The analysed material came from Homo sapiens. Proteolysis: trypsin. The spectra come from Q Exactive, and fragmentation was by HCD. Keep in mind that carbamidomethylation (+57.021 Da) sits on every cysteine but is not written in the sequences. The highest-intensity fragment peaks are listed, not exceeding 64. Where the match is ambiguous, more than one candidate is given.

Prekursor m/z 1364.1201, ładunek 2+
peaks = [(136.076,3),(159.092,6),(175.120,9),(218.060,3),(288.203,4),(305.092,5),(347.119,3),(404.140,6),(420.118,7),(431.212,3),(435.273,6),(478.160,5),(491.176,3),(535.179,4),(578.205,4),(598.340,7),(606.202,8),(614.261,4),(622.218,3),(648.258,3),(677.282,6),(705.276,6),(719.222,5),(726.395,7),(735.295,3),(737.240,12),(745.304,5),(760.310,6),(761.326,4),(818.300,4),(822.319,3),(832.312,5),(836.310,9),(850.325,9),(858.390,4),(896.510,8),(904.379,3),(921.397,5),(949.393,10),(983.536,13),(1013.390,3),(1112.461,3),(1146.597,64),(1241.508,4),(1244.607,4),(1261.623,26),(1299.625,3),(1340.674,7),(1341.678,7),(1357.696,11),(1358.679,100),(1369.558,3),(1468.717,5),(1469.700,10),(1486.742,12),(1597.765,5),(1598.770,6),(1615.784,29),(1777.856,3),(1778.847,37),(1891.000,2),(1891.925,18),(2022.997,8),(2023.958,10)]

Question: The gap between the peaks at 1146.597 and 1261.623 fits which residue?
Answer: They sit 115.026 apart, and that matches asparagine (N) with deamidation (residue mass 115.027).

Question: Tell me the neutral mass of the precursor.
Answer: The calculation (m/z − 1.00728) × 2 returns 2726.226 Da.

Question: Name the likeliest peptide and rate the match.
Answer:
- VDSGCWMLYEQPN[Deamidated]YSGLQYFLR, very high, 99%

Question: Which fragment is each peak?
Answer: {"1358.679": "y11", "1146.597": "y9", "1778.847": "y14", "1615.784": "y13", "1261.623": "y10", "1891.925": "y15", "983.536": "y8", "1486.742": "y12", "1469.700": "y12-NH3", "949.393": "b8", "175.120": "y1", "836.310": "b7", "896.510": "y7", "726.395": "y5", "598.340": "y4", "1341.678": "y11-H2O 13C", "1340.674": "y11-H2O", "420.118": "int(DSGC)", "1598.770": "y13-NH3", "705.276": "b6", "435.273": "y3", "404.140": "int(GCW)", "159.092": "immonium W", "921.397": "a8", "478.160": "int(CWM)", "305.092": "int(SGC)", "1468.717": "y12-H2O", "1597.765": "y13-H2O", "288.203": "y2", "1241.508": "b10", "535.179": "int(GCWM)", "818.300": "b7-H2O", "1244.607": "y10-NH3", "491.176": "int(SGCW)", "347.119": "int(CW)", "1369.558": "b11", "431.212": "int(WML)", "1112.461": "b9", "218.060": "int(GC)", "136.076": "immonium Y"}

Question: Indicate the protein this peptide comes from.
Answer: Gamma-crystallin D (CRYGD, P07320), residues 38 to 59.

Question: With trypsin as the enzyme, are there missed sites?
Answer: No missed cleavages.